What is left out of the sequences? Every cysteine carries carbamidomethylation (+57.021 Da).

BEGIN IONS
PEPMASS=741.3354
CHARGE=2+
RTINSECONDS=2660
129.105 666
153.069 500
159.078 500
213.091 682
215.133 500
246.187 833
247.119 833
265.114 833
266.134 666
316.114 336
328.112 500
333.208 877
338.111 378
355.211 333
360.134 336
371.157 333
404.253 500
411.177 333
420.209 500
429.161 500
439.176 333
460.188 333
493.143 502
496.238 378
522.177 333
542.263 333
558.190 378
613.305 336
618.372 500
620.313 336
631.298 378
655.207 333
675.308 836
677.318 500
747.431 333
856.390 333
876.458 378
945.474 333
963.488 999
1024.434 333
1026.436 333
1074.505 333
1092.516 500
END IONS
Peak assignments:
- y3, 333.208
- internal-EET, 360.134
- y4, 404.253
- y6, 618.372
- y12(2+), 677.318
- y7, 747.431
- y8, 876.458
- y9-H2O, 945.474
- y9, 963.488
- y10-H2O, 1074.505
- y10, 1092.516
Possible identities:
  GANM[Oxidation]ESEETIASVK, probability 0.99
Modifications: oxidation on M4
Matched intensity: 27%
Backbone bonds with an ion: 8 of 13
Measured neutral mass: 1480.656 Da

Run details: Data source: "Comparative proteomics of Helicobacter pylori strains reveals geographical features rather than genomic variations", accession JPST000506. Sample details: organism: Helicobacter pylori. Protein digestion was performed with trypsin.